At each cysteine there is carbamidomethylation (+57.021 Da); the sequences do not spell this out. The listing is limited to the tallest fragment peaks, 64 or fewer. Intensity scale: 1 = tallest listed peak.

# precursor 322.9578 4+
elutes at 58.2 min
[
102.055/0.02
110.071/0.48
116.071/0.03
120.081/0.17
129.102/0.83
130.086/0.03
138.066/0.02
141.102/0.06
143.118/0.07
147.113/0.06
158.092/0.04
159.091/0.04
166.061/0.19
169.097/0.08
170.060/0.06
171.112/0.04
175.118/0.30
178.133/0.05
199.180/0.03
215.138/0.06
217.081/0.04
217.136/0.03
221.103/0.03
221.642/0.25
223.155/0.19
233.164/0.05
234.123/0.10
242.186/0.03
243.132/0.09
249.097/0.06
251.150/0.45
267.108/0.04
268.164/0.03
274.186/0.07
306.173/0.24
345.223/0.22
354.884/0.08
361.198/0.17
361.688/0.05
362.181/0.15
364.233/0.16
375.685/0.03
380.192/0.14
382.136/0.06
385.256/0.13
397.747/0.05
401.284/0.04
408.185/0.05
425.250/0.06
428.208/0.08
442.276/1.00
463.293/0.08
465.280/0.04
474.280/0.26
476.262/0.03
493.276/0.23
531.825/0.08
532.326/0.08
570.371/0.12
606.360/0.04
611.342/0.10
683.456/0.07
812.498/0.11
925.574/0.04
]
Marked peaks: 102.055 E immonium, 110.071 H immonium, 141.102 int PA-CO, 143.118 int AV-CO, 158.092 y1-NH3, 169.097 int PA, 171.112 int AV, 175.118 y1, 199.180 a2, 215.138 int LE-CO, 221.642 y4(2+), 223.155 int IH-CO, 242.186 int IK, 243.132 int LE, 251.150 int IH, 268.164 int PAV, 274.186 y2, 345.223 y3, 354.884 y9(3+), 362.181 int HLE-H2O, 364.233 b3, 380.192 int HLE, 397.747 y7-H2O(2+), 425.250 y4-NH3, 442.276 y4, 463.293 y8(2+), 493.276 int IHLE, 531.825 y9(2+), 532.326 y9(2+) M+1, 570.371 y5, 606.360 b5, 683.456 y6, 812.498 y7, 925.574 y8
Likeliest peptide: LIHLEIKPAVR
Match probability: 0.99
PTMs: none | Error: -0.5 ppm | Bond coverage: 9 of 10 | Order not fixed by the main ion series: none

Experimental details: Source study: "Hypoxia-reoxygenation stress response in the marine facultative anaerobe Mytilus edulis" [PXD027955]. Sampled organism(s): Mytilus edulis. Experimental condition: material: digestive gland mitochondria; extract: phosphoprotein enrichment; treatment: normoxic control. Cleaved with trypsin. MS/MS acquired on Q Exactive.